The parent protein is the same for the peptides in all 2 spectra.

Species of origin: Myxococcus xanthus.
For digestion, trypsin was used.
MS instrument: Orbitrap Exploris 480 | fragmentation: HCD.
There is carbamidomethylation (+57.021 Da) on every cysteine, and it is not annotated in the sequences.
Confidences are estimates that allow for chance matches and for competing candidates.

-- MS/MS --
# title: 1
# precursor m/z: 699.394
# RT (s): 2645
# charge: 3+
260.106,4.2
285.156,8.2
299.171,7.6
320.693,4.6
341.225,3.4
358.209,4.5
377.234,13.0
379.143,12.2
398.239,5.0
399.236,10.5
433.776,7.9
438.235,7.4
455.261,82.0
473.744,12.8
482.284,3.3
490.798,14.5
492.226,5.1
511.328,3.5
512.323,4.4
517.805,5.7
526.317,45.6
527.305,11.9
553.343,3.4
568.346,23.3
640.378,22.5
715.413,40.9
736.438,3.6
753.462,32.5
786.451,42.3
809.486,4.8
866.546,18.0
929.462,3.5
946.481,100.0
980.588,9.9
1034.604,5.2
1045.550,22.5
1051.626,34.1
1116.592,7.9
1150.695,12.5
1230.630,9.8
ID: NKGVQLLLNAVCAFLPNPK [98%]
Fragment assignments: 358.209: y3 +NPK | 455.261: y4 +P | 568.346: y5 +L | 715.413: y6 +F | 786.451: y7 +A | 946.481: y8 +C | 473.744: y8++ | 1045.550: y9 +V | 1116.592: y10 +A | 1230.630: y11 +N | 399.236: b4 | 640.378: b6 +QL | 320.693: b6++ | 753.462: b7 +L | 377.234: b7++ | 866.546: b8 +L | 433.776: b8++ | 980.588: b9 +N | 490.798: b9++ | 1051.626: b10 +A | 526.317: b10++ | 1150.695: b11 +V | 438.235: y4-NH3 | 929.462: y8-NH3 | 736.438: b7-NH3 | 482.284: b9-NH3++ | 1034.604: b10-NH3 | 517.805: b10-NH3++ | 260.106: VC internal | 285.156: GVQ internal | 299.171: LNA internal | 379.143: CAF internal | 398.239: GVQL internal | 492.226: CAFL internal

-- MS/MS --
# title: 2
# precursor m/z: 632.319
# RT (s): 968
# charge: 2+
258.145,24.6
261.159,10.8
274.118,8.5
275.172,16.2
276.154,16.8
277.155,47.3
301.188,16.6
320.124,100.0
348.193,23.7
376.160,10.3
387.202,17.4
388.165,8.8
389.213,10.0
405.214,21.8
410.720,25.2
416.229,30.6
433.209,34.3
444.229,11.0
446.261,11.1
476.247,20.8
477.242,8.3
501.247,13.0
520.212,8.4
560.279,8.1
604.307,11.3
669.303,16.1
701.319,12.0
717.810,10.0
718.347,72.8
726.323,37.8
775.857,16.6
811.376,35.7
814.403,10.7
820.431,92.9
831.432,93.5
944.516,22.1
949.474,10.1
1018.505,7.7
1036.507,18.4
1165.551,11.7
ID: GDFIINQSNQK [99%]
Fragment assignments: 275.172: y2 +QK | 389.213: y3 +N | 476.247: y4 +S | 604.307: y5 +Q | 718.347: y6 +N | 831.432: y7 +I | 944.516: y8 +I | 320.124: b3 +GDF | 433.209: b4 +I | 258.145: y2-NH3 | 701.319: y6-NH3 | 814.403: y7-NH3 | 405.214: a4 | 261.159: FI internal
Probably co-isolated: YLAVNGDESEPGTFKDR/3 at m/z 633.30, with 277.155: b2 | 348.193: b3 | 820.431: y7 | 949.474: y8 | 1036.507: y9 | 1165.551: y10

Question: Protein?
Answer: Elongation factor G 1 (fusA1, Q1D9P5).

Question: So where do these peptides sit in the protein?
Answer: NKGVQLLLNAVCAFLPNPK (267-285), GDFIINQSNQK (339-349).

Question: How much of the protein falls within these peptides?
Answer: In residues: 30 of 704, or 4%.